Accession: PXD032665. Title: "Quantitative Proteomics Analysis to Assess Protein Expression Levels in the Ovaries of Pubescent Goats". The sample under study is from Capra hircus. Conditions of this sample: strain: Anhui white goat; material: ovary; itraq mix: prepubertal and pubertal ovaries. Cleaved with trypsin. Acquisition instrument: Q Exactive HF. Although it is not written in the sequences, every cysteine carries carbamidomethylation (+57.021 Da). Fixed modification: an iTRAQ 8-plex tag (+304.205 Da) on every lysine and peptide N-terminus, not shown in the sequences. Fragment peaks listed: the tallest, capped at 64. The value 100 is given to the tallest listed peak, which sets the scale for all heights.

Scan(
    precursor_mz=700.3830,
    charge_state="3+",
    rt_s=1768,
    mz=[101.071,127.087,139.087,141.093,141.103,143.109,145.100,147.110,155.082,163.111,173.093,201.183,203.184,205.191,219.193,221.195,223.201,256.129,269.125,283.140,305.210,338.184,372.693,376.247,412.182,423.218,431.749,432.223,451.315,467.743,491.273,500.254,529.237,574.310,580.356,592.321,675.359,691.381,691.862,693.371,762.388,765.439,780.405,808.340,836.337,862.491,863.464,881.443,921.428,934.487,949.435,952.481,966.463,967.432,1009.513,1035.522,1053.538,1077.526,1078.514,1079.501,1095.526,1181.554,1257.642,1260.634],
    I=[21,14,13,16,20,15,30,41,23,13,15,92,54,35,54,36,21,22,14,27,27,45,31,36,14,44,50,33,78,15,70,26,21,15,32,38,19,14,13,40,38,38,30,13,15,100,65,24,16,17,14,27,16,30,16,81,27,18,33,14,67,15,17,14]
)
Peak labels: 451.315: y1 +K, 580.356: y2 +E, 765.439: y4 +GQ, 862.491: y5 +P, 431.749: y5^2, 376.247: b1 +A, 491.273: b2 +D, 592.321: b3 +T, 693.371: b4 +T, 780.405: b5 +S, 881.443: b6 +T, 952.481: b7 +A, 1053.538: b8 +T, 691.381: y3-NH3, 574.310: b3-H2O, 675.359: b4-H2O, 762.388: b5-H2O, 934.487: b7-H2O, 1035.522: b8-H2O, 283.140: internal PGQ, 412.182: internal PGQE, 101.071: imm Q, 305.210: intact tag
Potential peptides:
#1 ADTTSTATLAPGQEK, probability 99%
Error: -4.6 ppm
Explained intensity: 44%
Bonds covered: 12 of 14
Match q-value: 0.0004
Measured neutral mass: 2098.127 Da
Order not fixed by the main ion series: L9-A10, G12-Q13